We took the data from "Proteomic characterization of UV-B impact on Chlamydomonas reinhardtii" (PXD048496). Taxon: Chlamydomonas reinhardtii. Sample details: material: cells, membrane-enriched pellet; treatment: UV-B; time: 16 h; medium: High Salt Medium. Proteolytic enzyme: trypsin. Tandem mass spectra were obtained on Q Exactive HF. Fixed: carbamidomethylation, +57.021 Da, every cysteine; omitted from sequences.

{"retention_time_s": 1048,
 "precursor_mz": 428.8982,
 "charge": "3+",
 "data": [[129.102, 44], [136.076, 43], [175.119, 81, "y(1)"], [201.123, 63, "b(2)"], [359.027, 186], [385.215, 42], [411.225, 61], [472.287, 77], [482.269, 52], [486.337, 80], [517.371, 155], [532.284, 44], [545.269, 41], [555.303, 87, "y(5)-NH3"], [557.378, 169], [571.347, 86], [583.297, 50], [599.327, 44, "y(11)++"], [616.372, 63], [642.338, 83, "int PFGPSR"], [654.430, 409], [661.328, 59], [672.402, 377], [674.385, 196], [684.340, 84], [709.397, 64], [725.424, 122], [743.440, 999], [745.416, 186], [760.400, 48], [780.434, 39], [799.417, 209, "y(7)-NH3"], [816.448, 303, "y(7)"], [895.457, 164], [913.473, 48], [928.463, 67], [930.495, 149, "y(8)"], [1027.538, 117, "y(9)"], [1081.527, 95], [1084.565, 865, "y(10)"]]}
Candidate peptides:
- SLGPNPFGPSRR (0.99)
Monoisotopic mass: 1283.6735 Da; From protein: RRM domain-containing protein (CHLRE_01g026450v5, A8HQ72)
Probably mixed in: AYVDALGEDADKYKR [z=4] - y(5) 709.397, y(6) 780.434, y(7) 895.457, y(9) 1081.527